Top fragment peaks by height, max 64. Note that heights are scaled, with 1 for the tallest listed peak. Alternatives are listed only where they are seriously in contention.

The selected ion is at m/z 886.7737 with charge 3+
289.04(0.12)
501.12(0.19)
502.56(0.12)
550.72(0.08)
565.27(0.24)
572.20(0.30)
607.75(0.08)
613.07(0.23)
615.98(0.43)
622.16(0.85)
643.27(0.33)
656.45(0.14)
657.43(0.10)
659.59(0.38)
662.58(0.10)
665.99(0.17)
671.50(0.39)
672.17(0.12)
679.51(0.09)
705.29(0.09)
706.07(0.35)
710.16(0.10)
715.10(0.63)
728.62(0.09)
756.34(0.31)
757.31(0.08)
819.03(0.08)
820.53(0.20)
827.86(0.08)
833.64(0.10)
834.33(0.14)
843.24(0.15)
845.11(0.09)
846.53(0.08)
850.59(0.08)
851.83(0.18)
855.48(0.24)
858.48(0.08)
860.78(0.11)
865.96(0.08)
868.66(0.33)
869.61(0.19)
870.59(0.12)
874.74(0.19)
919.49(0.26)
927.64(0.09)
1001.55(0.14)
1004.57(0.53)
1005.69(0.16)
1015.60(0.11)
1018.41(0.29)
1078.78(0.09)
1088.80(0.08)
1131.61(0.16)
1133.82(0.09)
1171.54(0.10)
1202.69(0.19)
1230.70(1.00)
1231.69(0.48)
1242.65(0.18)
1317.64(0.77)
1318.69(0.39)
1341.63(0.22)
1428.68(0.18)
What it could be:
1) (cam)-C(cam)VDGKGPTEQLVSPEPEVYEIVR - 35%
2) none of these - 65%
Measured neutral mass: 2657.299 Da
Fragment annotation: 679.51 y5, 1004.57 y8, 1133.82 y9, 1230.70 y10, 615.98 y10^2, 1317.64 y11, 659.59 y11^2, 1171.54 y21^2, 1001.55 b9, 565.27 b10^2, 622.16 b11^2, 1341.63 b12, 671.50 b12^2, 1428.68 b13, 715.10 b13^2, 827.86 b15^2, 706.07 b13-18^2, 819.03 b15-18^2, 289.04 a2, 1242.65 b11 or b22^2, 1005.69 y8 iso1, 1231.69 y10 iso1, 1318.69 y11 iso1

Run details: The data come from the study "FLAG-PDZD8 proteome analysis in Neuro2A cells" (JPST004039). Material from Mus musculus was analysed. Anti-FLAG immunoprecipitation from whole-cell extracts, SDS-PAGE with silver staining, shotgun LC-MS/MS on an LTQ Orbitrap. Recorded for this sample: strain: Neuro2A; material: cells; extract: anti-FLAG immunoprecipitate. Digestion enzyme: trypsin. Acquisition instrument: LTQ Orbitrap. Fragments were measured at unit resolution, so match them within 0.5 m/z.